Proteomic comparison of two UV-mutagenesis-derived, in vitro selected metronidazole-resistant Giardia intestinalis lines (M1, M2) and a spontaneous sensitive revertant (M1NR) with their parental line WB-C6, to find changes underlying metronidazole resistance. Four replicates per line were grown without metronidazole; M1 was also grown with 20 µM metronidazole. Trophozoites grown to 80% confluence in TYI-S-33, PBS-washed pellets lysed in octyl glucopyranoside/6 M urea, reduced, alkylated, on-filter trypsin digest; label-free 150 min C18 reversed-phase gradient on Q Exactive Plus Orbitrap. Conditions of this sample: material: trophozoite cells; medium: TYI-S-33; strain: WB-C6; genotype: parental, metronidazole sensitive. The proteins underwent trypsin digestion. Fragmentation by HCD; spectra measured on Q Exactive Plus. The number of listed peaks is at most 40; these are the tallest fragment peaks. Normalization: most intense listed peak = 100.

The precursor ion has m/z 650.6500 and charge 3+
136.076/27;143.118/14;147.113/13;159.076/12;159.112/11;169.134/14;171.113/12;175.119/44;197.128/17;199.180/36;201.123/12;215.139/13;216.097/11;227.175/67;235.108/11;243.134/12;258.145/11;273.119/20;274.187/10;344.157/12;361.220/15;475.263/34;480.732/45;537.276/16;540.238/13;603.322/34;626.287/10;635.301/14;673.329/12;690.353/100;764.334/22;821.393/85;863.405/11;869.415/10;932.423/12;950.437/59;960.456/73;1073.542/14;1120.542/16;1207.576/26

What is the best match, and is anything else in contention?
ASNAGGVSVSGLEMSQNSVR
ID confidence: 99%
Other possibilities: none close

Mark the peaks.
143.12 int GL-CO; 159.08 b2; 171.11 int GL; 175.12 y1; 215.14 int LE-CO; 216.10 int SQ; 243.13 int LE; 258.15 int SGL; 273.12 b3; 274.19 y2; 344.16 b4; 361.22 y3; 475.26 y4; 540.24 b7-NH3; 603.32 y5; 626.29 b8-H2O; 673.33 y6-NH3; 690.35 y6; 821.39 y7; 869.42 b11-H2O; 932.42 y8-H2O; 950.44 y8; 1120.54 y10; 1207.58 y11
Probably co-isolated: ILLPVEAC[Carbamidomethyl]QTR (2+, m/z 650.36): 227.18 b2; 764.33 y6; 863.41 y7; 960.46 y8; 1073.54 y9